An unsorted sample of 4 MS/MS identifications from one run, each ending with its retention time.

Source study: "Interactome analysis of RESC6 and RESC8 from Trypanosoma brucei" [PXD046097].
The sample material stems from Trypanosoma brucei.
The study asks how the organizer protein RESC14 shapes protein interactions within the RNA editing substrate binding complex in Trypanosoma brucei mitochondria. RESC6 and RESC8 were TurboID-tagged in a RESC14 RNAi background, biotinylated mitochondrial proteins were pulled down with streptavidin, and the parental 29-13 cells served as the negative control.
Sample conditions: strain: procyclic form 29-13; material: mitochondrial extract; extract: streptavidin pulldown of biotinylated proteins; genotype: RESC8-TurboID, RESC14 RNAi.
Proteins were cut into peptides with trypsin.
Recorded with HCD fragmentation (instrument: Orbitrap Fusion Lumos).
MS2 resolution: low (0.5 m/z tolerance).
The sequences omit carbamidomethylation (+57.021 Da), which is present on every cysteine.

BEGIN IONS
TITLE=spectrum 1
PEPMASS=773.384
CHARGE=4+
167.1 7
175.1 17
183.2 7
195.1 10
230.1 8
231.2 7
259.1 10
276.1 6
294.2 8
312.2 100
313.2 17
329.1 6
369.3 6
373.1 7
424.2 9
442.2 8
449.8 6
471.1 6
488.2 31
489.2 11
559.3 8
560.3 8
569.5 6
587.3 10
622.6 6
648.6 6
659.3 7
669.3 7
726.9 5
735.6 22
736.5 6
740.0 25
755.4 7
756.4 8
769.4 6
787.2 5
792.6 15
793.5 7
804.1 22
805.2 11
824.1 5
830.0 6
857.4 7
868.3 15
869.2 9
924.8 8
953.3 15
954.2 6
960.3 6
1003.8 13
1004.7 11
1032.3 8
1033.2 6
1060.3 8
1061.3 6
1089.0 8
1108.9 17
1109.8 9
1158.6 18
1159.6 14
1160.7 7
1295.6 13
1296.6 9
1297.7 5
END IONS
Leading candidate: QM(ox)NDVLGTPLSALKHPETDEARFPDHR - very high, 99%
Peaks accounted for: y2 (312.2), b4-NH3 (488.2), y12(2+) (735.6), y13(2+) (804.1), y19(2+) (1108.9), y1 (175.1), y14(2+) (868.3), y17(2+) (1003.8), b4-NH3 iso1 (489.2), b2-NH3 (259.1), b7-H2O (756.4), y15(2+) or b17(2+) (924.8), y2-H2O (294.2), y18(2+) (1060.3), b3-NH3 (373.1), y22(3+) (830.0), y7(2+) (449.8), b2 (276.1)
Eluted at 45.8 min

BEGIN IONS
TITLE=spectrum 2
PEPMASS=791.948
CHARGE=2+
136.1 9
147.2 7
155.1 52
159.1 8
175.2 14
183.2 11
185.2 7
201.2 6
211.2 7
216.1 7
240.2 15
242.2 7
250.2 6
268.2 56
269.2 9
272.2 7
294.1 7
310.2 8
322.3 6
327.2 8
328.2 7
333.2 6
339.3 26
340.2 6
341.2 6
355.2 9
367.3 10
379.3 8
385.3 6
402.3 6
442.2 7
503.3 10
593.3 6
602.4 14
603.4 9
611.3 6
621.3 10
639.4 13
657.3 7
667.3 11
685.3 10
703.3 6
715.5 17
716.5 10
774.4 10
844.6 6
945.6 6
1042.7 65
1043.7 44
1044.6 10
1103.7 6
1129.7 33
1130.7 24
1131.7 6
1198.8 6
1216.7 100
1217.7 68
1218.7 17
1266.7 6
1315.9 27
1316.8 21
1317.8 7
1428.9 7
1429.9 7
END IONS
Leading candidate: GPLVSSPTELSLNLR - very high, 99%
Peaks accounted for: y11 (1216.7), y11 iso1 (1217.7), y9 (1042.7), b3 (268.2), b2 (155.1), y9 iso1 (1043.7), y10 (1129.7), y12 (1315.9), a4 (339.3), y10 iso1 (1130.7), y12 iso1 (1316.8), y6 (715.5), a3 (240.2), y1 (175.2), y5 (602.4), b4 (367.3), y6 iso1 (716.5), y13 (1428.9), y13 iso1 (1429.9), b3-H2O (250.2), y8 (945.6), y3 (402.3), y11-H2O (1198.8), y3-NH3 (385.3), y7 (844.6)
Eluted at 56.5 min

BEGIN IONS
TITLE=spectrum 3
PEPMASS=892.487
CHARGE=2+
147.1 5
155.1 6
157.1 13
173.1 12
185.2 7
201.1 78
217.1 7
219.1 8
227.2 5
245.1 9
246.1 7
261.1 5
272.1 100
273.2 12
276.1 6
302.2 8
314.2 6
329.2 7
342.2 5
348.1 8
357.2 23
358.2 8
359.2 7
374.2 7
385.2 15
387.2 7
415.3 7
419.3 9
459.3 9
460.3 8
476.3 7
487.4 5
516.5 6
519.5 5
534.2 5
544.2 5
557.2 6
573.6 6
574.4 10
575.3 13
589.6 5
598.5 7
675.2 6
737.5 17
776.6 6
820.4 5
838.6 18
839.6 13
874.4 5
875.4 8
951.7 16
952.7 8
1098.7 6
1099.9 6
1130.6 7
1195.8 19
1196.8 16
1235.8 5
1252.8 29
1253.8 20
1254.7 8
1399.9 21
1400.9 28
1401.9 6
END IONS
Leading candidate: AEAIFGPFLTYNTLVK - very high, 99%
Peaks accounted for: b3 (272.1), b2 (201.1), y11 (1252.8), a4 (357.2), y12 (1399.9), y11 iso1 (1253.8), y10 (1195.8), y7 (838.6), y6 (737.5), y10 iso1 (1196.8), y8 (951.7), b4 (385.2), a2 (173.1), y5 (574.4), y8 iso1 (952.7), y10(2+) (598.5), y8(2+) (476.3), y9 (1098.7), y7-H2O (820.4), y1 (147.1), y11-NH3 (1235.8)
Eluted at 75.0 min

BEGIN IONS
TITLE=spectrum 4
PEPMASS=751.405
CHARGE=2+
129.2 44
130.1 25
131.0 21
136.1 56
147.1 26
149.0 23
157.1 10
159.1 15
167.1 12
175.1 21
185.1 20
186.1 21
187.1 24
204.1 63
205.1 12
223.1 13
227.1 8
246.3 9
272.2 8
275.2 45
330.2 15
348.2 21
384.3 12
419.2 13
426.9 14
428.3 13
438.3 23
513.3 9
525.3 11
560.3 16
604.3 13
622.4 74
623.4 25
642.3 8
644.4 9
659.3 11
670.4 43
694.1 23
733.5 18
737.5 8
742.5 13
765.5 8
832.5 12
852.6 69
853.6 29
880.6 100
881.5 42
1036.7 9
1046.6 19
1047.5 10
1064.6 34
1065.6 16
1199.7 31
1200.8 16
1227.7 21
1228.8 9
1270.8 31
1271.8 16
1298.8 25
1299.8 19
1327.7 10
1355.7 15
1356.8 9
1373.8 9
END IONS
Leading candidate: DVGRLEPIPSYAGK - very high, 99%
Peaks accounted for: b8 (880.6), y6 (622.4), y2 (204.1), imm Y (136.1), y3 (275.2), y1-H2O (129.2), b6 (670.4), b8 iso1 (881.5), b10 (1064.6), y1 (147.1), b12 (1298.8), y6 iso1 (623.4), a2 or y2-NH3 (187.1), y13(2+) (694.1), y4 (438.3), y2-H2O (186.1), b11 (1227.7), b10-H2O (1046.6), b12 iso1 (1299.8), b10 iso1 (1065.6), b13 (1355.7), b4 (428.3), precursor-H2O(2+) (742.5), y6-H2O (604.3), y8 (832.5), b7(2+) (384.3), y5 (525.3), a13 (1327.7), b10-H2O iso1 (1047.5), a5 (513.3), y12(2+) (644.4), b11 iso1 (1228.8), b13 iso1 (1356.8), b3 (272.2), a6 (642.3)
Eluted at 41.7 min